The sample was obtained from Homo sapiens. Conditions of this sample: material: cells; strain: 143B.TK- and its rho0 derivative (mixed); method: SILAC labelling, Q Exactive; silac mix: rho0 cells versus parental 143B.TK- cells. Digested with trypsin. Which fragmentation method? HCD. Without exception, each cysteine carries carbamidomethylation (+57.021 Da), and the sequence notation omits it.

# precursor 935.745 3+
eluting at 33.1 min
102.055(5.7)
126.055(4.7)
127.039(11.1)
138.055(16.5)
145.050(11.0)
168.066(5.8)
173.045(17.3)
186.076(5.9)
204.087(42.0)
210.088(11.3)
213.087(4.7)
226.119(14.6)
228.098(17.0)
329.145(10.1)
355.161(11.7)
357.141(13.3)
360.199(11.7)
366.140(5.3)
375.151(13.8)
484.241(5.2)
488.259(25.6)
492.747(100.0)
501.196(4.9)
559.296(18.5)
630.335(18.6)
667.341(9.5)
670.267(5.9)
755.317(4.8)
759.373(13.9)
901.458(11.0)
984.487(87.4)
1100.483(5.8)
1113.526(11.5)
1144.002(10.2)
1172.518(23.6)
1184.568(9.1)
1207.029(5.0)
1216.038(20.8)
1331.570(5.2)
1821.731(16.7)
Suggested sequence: [+43.0058]-TTESGSDSESKPDQEAEPQEAAGAQGR
Assignment confidence: strong, 90%
Other contenders: -
Modified residues: carbamylation on the N-terminus | Molecular formula: C109H173N35O52 | Theoretical neutral mass: 2804.1969 Da | Share of listed intensity explained: 75% | Bonds covered: 12 of 26 | Taxon: Homo sapiens
Fragment matches: y3 360.20; y5 488.26; y6 559.30; y7 630.34; y8 759.37; y10 984.49; y10(2+) 492.75; y11 1113.53; y12 1184.57; y21(2+) 1100.48; y22(2+) 1144.00; y23(2+) 1172.52; y24(2+) 1216.04; b3 375.15; b17 1821.73; y10-17(2+) 484.24; y24-18(2+) 1207.03; b2-18 228.10; b3-18 357.14; b5-18 501.20; int(PD) 213.09; int(PQ) 226.12; int(QEA) 329.15; int(EPQ) 355.16; int(PDQEAE) 670.27; immonium E 102.06